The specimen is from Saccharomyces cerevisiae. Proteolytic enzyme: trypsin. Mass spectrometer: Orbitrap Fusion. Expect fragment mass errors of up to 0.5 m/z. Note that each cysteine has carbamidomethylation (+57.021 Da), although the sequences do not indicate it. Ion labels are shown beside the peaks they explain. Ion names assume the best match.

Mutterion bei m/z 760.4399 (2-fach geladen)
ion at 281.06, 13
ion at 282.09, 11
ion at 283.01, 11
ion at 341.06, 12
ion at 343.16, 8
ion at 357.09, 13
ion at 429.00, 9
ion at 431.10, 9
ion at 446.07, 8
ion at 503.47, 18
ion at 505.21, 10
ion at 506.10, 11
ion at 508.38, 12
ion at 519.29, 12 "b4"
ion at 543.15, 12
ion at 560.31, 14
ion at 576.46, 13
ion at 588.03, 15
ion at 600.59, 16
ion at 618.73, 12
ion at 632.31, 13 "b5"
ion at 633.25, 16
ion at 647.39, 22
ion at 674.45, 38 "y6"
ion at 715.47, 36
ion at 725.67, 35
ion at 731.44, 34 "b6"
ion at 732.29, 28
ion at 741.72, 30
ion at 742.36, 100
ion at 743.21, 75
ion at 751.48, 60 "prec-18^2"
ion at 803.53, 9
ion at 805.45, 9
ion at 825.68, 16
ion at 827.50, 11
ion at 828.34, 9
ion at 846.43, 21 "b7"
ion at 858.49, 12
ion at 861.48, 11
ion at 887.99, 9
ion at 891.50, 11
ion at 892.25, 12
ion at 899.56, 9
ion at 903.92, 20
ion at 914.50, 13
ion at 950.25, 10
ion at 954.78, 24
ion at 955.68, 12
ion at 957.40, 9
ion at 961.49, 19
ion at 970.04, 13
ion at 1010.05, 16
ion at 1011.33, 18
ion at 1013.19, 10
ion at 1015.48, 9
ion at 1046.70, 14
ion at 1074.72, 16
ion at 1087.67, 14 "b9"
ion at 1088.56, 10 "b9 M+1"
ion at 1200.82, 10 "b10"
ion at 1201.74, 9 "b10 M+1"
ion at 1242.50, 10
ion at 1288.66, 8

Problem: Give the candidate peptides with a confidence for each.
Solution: KKFDIVDQLLSTL
Chance of being right: 99%

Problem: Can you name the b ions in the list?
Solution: b4, b5, b6, b7, b9 and b10.

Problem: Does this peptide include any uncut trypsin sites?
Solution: The number of missed sites is 2: after K1 and K2.

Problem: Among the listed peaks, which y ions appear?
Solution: y6.

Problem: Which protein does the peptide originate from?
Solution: Small ribosomal subunit protein mS35 (RSM24, Q03976), residues 307 to 319.